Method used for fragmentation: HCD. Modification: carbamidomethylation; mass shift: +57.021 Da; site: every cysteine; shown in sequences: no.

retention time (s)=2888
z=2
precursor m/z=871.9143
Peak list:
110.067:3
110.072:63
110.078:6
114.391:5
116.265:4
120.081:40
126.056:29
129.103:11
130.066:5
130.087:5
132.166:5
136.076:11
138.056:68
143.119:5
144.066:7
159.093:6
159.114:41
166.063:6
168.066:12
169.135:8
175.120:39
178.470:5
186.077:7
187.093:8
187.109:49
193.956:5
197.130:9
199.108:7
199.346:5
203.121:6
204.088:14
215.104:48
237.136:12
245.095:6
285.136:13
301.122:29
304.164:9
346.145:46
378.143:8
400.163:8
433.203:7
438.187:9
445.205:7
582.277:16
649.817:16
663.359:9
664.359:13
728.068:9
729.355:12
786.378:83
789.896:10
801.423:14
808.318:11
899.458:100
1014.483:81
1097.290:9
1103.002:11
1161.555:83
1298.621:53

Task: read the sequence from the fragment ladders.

Taking the precursor at m/z 871.9143 with its charge of 2+, we get a neutral mass of 1741.814 Da.

y ladder (C-terminus first), start = water + proton (19.018):
y1 175.120: +156.102 = R
y2 304.164: +129.044 = E
y3 433.203: +129.039 = E
y? 786.378: +353.175 = an unresolved gap
y? 899.458: +113.080 = L/I
y? 1014.483: +115.025 = D
y? 1161.555: +147.072 = F
y? 1298.621: +137.066 = H
MH+ minus the last y ion: 444.20 = an unresolved gap

b series from the N-terminal end, starting value H+ (1.007):
b2 215.104: +214.097 = a gap (could be D + V, in either order)
b3 346.145: +131.041 = M
b4 445.205: +99.060 = V
b5 582.277: +137.072 = H

From these steps alone: [gap 214.097]MVHFDL[gap 353.175]EER. I and L are not distinguished.

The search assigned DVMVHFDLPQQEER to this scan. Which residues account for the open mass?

214.097 = DV (calculated 214.095)
353.175 = PQQ (calculated 353.170)
The whole peptide comes to 1741.809 Da, against 1741.814 measured.

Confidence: 99%
Peaks accounted for:
  110.072 imm H
  120.081 imm F
  175.120 y1+
  187.109 a2+
  215.104 b2+
  237.136 internal VH
  285.136 internal HF
  304.164 y2+
  346.145 b3+
  400.163 internal HFD
  433.203 y3+
  445.205 b4+
  582.277 b5+
  649.817 y10++
  786.378 y6+
  899.458 y7+
  1014.483 y8+
  1161.555 y9+
  1298.621 y10+